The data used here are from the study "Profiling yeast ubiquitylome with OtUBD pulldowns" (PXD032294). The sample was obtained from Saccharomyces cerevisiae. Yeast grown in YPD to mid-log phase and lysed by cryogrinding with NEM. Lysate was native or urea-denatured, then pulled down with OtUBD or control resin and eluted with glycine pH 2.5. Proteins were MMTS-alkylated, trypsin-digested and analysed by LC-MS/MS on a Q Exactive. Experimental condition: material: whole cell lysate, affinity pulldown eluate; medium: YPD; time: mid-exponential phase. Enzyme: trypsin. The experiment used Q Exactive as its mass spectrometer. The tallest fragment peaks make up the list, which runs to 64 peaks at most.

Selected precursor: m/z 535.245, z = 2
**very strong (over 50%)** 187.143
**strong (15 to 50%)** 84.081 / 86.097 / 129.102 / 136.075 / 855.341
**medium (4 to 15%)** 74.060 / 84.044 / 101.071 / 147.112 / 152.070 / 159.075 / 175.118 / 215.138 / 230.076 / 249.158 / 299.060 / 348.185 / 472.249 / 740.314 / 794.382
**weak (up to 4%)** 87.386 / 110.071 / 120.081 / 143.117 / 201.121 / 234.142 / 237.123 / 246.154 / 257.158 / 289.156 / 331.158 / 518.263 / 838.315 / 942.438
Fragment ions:
mz,ion
147.112,y1
234.142,y2
348.185,y3
740.314,y6
855.341,y7
215.138,b2
129.102,y1-H2O
331.158,y3-NH3
838.315,y7-NH3
74.060,a1
187.143,a2
230.076,DN internal
84.081,immonium K-NH3
86.097,immonium L/I
136.075,immonium Y
Top hit: TIDNYDNSK (very high, 99%)
Chemical formula: C44H68N12O19
Matched intensity: 74%
Bond coverage: 5 of 8
From protein: GTP cyclohydrolase-2 (RIB1, P38066)
Position in protein: 2-10
Protein's organism: Saccharomyces cerevisiae